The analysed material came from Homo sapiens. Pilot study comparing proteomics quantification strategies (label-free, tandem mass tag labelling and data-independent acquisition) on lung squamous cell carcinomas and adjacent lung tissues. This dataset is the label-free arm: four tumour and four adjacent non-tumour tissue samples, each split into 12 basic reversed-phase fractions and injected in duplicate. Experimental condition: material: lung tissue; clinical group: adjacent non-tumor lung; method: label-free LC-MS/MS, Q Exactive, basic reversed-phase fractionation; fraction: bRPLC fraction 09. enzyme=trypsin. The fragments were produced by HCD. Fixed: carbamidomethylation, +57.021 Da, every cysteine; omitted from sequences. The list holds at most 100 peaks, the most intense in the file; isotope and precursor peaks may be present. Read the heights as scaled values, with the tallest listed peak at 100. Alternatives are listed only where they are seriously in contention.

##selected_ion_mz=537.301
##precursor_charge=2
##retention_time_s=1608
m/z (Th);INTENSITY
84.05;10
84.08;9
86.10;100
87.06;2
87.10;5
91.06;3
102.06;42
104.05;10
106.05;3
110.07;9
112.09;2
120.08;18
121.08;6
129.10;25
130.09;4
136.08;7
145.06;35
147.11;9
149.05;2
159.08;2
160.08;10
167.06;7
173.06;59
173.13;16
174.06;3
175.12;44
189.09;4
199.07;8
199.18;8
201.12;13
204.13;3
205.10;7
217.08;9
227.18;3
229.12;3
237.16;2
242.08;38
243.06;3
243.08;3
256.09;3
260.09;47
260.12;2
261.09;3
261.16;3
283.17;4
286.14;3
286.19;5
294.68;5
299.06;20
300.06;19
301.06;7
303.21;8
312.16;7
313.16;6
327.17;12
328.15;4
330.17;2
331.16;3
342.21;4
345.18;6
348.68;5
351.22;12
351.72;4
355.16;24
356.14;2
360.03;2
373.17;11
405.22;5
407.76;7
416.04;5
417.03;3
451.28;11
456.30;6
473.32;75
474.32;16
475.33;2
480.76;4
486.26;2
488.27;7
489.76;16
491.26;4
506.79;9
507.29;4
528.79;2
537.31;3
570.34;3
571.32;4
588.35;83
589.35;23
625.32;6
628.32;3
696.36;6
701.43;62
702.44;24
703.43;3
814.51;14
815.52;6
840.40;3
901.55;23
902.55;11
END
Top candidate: [Carbamyl]-ESLIDGIKR
Confidence: medium
Other contenders: [Carbamyl]-ESILDGLKR (very low)
Precursor neutral mass: 1072.587 Da
Matched peaks (first sequence): immonium L/I 86.10 | y5 588.35 | y4 473.32 | y6 701.43 | b1 173.06 | b2 260.09 | y1 175.12 | immonium E 102.06 | b2-H2O 242.08 | a1 145.06 | y6 isotope 702.44 | b3-H2O 355.16 | y5 isotope 589.35 | y8 901.55 | y4 isotope 474.32 | internal-SL-CO 173.13 | y7 814.51 | internal-SL 201.12 | y6(2+) 351.22 | y8 isotope 902.55 | y8(2+) 451.28 | b3 373.17 | immonium E-H2O 84.05 | immonium K-NH3 84.08 | internal-LI-CO 199.18 | y2 303.21 | y7(2+) 407.76 | a3 345.18 | y7 isotope 815.52 | y4-NH3 456.30 | immonium L/I isotope 87.10 | y5(2+) 294.68 | y2-NH3 286.19 | y5-NH3 571.32 | y6(2+) isotope 351.72 | b1 isotope 174.06 | y6 2nd isotope 703.43 | y5-H2O 570.34 | b2 isotope 261.09 | internal-LI 227.18 | internal-IDG 286.14 | b2-H2O isotope 243.08 | internal-ID 229.12 | immonium R-NH3 112.09 | y4(2+) 237.16 | p-NH3(2+) 528.79 | y4 2nd isotope 475.33 | b4 486.26